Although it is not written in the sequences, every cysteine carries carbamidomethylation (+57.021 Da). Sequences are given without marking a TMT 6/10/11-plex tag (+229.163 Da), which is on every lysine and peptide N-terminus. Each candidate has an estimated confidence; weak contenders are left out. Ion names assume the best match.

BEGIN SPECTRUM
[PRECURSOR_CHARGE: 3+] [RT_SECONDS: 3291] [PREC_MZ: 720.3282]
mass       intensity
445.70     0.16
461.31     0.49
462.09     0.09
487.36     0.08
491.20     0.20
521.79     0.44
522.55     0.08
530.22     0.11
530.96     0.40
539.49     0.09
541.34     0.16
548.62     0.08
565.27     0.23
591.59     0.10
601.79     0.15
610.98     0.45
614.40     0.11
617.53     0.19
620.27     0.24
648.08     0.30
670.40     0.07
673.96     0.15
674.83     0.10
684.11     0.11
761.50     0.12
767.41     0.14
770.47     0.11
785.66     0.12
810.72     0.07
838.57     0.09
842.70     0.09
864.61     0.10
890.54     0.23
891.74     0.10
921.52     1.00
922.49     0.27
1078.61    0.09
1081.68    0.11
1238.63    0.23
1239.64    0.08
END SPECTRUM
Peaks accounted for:
| m/z | ion |
|---|---|
| 491.20 | y4 |
| 620.27 | y5 |
| 767.41 | y6 |
| 921.52 | y8 |
| 461.31 | y8^2 |
| 541.34 | y9^2 |
| 614.40 | b4 |
| 761.50 | b5 |
| 890.54 | b6 |
| 1078.61 | b8 |
| 1238.63 | b9 |
| 770.47 | b12^2 |
| 530.96 | b8-H2O^2 |
| 610.98 | b9-H2O^2 |
| 922.49 | y8 13C |
| 1239.64 | b9 13C |
Interpretation: AEPSFESTCPGFEGQMR
P(correct): 99%
Formula: C89[13C]4H140N23[15N]O31S2; Calculated mass: 2157.9662 Da; Mass error: -1.6 ppm; Explained intensity: 58%; Cleavages seen: 8 of 16; Protein: CSN8/PSMD8/EIF3K domain-containing protein (PCAL00307_LOCUS7020, A0A7S3ZRY4); Measured neutral mass: 2157.963 Da

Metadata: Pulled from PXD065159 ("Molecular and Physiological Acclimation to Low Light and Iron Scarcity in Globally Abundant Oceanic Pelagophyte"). Sample organism: Pelagomonas calceolata. Sample conditions: strain: CCMP1756; material: cells; medium: Aquil synthetic seawater; mixed conditions: iron replete, deplete and resupply at high and low light, day and night, plus pooled reference; fraction: 10. Proteolysis: trypsin. Precursors were fragmented using CID; instrument: LTQ Orbitrap Velos. Fragment m/z values are accurate only to about 0.5.